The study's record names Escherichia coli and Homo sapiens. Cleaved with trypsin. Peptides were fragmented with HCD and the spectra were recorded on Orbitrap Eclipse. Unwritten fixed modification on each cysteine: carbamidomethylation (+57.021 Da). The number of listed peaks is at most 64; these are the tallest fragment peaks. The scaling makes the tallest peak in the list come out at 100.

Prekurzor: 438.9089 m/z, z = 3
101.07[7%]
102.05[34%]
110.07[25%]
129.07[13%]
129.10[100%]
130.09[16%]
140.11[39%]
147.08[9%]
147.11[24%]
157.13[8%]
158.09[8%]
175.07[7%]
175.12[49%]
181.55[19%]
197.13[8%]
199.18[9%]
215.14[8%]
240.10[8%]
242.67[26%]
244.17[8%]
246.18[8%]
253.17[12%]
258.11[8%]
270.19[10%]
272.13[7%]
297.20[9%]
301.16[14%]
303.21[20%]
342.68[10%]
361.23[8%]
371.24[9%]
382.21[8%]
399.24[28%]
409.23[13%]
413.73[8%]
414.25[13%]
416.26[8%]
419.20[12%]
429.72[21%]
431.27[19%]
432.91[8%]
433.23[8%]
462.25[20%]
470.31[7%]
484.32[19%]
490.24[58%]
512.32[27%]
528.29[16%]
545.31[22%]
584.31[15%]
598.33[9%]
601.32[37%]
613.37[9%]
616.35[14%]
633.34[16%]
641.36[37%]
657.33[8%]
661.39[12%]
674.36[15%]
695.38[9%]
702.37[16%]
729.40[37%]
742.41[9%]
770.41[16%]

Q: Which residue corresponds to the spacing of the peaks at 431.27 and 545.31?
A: The gap is 114.04, which matches asparagine (N), residue mass 114.04.

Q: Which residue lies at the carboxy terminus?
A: Arginine [R].

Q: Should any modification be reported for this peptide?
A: None.

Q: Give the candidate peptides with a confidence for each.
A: LREIEENQKR
Certainty: 99%

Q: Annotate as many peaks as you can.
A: 175.12 = y1; 303.21 = y2; 431.27 = y3; 545.31 = y4; 674.36 = y5; 601.32 = y9 2+; 270.19 = b2; 399.24 = b3; 512.32 = b4; 641.36 = b5; 770.41 = b6; 158.09 = y1-NH3; 414.25 = y3-NH3; 528.29 = y4-NH3; 657.33 = y5-NH3; 253.17 = b2-NH3; 371.24 = a3; 484.32 = a4; 613.37 = a5; 742.41 = a6; 432.91 = precursor-H2O 3+; 433.23 = precursor-NH3 3+; 101.07 = imm Q; 102.05 = imm E

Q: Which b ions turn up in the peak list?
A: b2, b3, b4, b5 and b6.

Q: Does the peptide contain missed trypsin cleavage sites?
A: 2 missed: after R2 and K9.

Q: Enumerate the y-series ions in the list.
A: y1, y2, y3, y4, y5 and y9.